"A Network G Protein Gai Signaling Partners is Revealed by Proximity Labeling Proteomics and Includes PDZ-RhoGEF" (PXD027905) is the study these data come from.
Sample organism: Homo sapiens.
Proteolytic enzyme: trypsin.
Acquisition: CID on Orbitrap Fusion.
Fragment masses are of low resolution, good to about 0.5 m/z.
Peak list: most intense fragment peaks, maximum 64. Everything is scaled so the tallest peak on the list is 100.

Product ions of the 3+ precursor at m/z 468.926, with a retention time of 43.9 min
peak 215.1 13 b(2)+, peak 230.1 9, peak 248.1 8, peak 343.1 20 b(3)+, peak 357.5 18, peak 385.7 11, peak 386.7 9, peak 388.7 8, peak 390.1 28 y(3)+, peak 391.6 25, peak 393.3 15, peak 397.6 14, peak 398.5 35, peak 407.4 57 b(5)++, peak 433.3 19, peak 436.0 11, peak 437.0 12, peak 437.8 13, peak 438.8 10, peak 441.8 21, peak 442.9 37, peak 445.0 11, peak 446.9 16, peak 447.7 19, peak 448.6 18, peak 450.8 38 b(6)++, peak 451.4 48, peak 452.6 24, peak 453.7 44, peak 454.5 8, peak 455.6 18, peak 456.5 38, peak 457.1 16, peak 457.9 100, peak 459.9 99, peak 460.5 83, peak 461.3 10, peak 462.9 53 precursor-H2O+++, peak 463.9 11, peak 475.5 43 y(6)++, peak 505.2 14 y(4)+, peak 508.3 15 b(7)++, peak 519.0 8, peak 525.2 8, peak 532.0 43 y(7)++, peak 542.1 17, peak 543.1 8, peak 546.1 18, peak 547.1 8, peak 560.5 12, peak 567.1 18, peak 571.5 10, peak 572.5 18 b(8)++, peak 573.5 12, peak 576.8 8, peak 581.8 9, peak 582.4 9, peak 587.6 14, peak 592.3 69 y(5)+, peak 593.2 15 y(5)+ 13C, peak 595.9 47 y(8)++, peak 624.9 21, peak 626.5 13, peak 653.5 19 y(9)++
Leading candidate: VDQLK[TMT6plex]SDQSR
Estimated probability: 99%
Modified residues: a TMT 6/10/11-plex tag on K5 | Theoretical neutral mass: 1403.7571 Da | Intensity explained: 32% | Bond coverage: 8 of 9 | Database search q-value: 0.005 | Organism: Homo sapiens | Precursor neutral mass: 1403.756 Da | Order not fixed by the main ion series: S9-R10